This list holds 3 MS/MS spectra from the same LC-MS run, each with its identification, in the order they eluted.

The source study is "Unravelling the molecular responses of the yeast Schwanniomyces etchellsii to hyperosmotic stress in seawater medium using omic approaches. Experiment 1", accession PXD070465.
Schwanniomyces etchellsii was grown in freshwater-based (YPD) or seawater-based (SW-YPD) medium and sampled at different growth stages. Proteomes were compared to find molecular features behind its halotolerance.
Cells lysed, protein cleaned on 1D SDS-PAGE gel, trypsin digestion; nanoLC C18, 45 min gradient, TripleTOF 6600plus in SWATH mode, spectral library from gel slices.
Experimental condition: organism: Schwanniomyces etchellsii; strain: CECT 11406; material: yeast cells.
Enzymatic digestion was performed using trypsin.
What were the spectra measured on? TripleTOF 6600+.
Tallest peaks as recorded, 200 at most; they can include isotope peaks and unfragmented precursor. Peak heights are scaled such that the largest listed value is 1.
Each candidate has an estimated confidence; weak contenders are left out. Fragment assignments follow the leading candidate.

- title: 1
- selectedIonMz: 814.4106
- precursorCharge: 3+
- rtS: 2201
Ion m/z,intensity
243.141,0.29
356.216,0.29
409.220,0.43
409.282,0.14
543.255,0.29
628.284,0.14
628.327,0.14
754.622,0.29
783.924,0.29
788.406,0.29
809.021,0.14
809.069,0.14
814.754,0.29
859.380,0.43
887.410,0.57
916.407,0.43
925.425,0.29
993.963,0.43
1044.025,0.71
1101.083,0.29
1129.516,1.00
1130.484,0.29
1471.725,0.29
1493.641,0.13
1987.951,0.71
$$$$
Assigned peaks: y3 +YAR = 409.220; y7 = 925.425; y9 +GF = 1129.516; y14++ = 859.380; y17++ +GVL = 993.963; b3 +EIL = 356.216
Interpretation: EILVGVLSC(cam)DLIGFHTYDYAR (fairly confident, 90%)

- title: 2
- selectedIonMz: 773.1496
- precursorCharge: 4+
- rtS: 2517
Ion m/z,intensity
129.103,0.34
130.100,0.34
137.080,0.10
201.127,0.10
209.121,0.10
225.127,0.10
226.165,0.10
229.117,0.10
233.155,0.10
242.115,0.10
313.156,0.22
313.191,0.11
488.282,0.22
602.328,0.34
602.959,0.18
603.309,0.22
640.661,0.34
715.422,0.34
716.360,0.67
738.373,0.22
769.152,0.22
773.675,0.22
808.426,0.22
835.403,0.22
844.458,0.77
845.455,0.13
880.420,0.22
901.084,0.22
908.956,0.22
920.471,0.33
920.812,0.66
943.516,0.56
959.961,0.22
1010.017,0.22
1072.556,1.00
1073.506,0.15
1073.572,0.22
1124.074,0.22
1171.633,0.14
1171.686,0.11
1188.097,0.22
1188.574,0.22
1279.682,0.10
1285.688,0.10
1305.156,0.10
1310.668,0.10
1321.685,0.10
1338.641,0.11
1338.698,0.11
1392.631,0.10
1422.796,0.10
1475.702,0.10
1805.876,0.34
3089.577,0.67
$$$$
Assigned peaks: y4 = 488.282; y5 +N = 602.328; y6 +I = 715.422; y7 +E = 844.458; y8 +V = 943.516; y9 +E = 1072.556; y10 +V = 1171.633; y23+++ = 920.471; b15 = 1805.876; b16++ +L = 959.961; b18+++ +VE = 716.360; b20++ +VE = 1188.097; b3-H2O = 313.156; p = 3089.577; int LD = 229.117; y7 isotope = 845.455; y23+++ isotope = 920.812
Interpretation: DSKPEELDNLERELHLVEVEINALER (fairly confident, 90%)

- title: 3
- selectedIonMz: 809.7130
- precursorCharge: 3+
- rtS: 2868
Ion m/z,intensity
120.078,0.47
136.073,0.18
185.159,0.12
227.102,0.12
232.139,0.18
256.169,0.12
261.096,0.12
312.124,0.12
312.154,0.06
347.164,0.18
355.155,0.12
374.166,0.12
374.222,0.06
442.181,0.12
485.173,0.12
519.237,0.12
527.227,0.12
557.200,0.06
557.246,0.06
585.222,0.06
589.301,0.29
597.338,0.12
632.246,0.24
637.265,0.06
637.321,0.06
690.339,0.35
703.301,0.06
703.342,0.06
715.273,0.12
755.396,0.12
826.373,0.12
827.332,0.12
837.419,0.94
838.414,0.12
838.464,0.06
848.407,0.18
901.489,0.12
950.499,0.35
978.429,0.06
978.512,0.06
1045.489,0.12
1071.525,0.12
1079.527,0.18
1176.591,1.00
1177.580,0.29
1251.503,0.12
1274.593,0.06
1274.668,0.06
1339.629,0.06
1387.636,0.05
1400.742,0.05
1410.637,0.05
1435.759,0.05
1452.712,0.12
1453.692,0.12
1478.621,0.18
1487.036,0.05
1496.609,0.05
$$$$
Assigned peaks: y2 +GR = 232.139; y3 +D = 347.164; y5 +EI = 589.301; y6 +T = 690.339; y7 +F = 837.419; y8 +L = 950.499; y9 +E = 1079.527; y10 +P = 1176.591; y12 +EF = 1452.712; b6 = 632.246; b5-H2O = 485.173; b8-H2O = 826.373; int PE = 227.102
Interpretation: GNEMAEVLMEFPELFTEIDGR (confident, 99%)